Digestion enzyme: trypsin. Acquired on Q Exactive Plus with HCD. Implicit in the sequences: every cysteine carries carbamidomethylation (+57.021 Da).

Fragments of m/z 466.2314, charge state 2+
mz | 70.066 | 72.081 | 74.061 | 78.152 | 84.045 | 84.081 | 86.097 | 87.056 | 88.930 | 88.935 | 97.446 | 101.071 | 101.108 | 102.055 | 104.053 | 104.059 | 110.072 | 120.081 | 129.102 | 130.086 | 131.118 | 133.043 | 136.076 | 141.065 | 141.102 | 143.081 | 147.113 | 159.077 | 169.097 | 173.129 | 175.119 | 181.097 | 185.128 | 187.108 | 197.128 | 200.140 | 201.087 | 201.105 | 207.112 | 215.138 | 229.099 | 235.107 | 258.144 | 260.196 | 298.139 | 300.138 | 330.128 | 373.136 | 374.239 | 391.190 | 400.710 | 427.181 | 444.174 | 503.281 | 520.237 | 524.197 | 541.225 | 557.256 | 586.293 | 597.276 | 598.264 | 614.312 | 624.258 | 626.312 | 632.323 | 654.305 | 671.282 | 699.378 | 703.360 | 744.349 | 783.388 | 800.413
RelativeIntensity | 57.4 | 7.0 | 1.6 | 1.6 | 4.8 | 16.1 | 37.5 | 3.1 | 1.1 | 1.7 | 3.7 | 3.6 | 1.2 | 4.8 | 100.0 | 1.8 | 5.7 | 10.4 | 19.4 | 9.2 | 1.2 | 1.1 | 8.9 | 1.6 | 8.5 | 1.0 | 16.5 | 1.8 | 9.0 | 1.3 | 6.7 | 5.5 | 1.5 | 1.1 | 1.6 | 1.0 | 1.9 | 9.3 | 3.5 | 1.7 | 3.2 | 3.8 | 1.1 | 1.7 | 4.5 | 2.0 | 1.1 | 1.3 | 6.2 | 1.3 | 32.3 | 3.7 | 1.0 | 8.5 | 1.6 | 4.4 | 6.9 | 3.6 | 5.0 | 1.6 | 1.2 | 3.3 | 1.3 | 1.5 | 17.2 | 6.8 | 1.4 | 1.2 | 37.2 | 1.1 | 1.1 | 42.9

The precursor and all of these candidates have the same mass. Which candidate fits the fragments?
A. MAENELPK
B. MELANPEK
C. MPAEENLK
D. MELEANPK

Best fit: C
b and y ions that find a matching peak: 3 for A, 3 for B, 10 for C and 3 for D.

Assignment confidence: 0.99
Fragment assignments:
70.066,P immonium
84.045,E-H2O immonium
84.081,K-NH3 immonium
86.097,L/I immonium
87.056,N immonium
101.108,K immonium
102.055,E immonium
104.053,M immonium
129.102,y1-H2O
130.086,y1-NH3
141.102,internal-PA-CO
147.113,y1
169.097,internal-PA
201.087,internal-AE
201.105,a2
229.099,b2
260.196,y2
298.139,internal-PAE
300.138,b3
330.128,internal-AEE
373.136,internal-EEN
374.239,y3
400.710,y7++
427.181,internal-PAEE
444.174,internal-AEEN
503.281,y4
541.225,internal-PAEEN
614.312,y5-H2O
632.323,y5
654.305,internal-PAEENL
703.360,y6
783.388,y7-NH3
800.413,y7